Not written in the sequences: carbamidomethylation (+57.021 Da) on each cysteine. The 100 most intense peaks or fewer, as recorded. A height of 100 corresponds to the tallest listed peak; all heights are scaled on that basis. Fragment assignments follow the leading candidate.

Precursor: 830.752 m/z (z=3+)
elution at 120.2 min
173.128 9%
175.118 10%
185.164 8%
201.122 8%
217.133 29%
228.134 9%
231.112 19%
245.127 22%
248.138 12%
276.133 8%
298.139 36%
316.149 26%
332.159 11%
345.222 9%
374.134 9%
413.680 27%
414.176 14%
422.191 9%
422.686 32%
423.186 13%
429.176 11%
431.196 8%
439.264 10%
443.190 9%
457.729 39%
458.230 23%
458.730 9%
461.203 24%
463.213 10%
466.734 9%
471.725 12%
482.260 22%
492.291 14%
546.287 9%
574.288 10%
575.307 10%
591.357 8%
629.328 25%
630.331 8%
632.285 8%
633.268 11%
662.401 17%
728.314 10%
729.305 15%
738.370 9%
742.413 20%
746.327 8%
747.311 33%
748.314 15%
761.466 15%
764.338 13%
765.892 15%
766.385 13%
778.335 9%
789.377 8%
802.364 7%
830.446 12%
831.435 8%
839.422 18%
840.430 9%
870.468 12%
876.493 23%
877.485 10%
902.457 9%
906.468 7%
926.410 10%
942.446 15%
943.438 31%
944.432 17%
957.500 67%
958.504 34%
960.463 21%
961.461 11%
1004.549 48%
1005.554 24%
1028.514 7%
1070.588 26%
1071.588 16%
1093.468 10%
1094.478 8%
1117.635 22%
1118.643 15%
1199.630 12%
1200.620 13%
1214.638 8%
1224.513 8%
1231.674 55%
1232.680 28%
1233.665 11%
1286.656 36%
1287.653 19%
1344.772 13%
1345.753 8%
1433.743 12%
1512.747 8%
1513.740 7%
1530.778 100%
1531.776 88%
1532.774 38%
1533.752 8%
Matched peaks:
- y13, 1530.778
- y13 13C, 1531.776
- y8, 957.500
- y13 13C2, 1532.774
- y11, 1286.656
- y8 13C, 958.504
- b6-NH3, 747.311
- b7-NH3++, 422.686
- b8-NH3, 943.438
- int(PF-CO), 217.133
- y9, 1070.588
- y5, 629.328
- int(PFSE), 461.203
- y4, 482.260
- int(PF), 245.127
- b8, 960.463
- y6, 742.413
- y11 13C, 1287.653
- y9 13C, 1071.588
- b8-H2O, 942.446
- b6-NH3 13C, 748.314
- y13++, 765.892
- b7-NH3++ 13C, 423.186
- b6, 764.338
- y10, 1199.630
- y12, 1433.743
- a2, 248.138
- b8-H2O++, 471.725
- y7, 870.468
- b5-NH3, 633.268
- int(PFS), 332.159
- b8 13C, 961.461
- int(PFSEI), 574.288
- int(KNPV), 439.264
- b3-NH3, 374.134
- b7-H2O++, 422.191
- int(IS-CO), 173.128
- b5-H2O, 632.285
- y5 13C, 630.331
- b6-H2O, 746.327
- b13, 1533.752
- b7++, 431.196
- b2, 276.133
- int(IS), 201.122
- b14-NH3++, 802.364
Match: QFDMKNPVPFSEISQLFSTFK (prob. 0.99)
PTMs: none
Backbone bonds with an ion: 13 of 20
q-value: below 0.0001
Species: Bacillus atrophaeus
Residues whose order the peaks leave open: Q1-F2, D3-N6, S18-K21

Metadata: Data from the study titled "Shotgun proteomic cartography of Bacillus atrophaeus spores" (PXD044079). This one is from Bacillus atrophaeus ATCC 9372. Conditions of this sample: strain: ATCC 9372; material: spores; extract: SDS-PAGE single band, trypsin digest. Proteins were proteolysed with trypsin. The instrument was Q Exactive HF.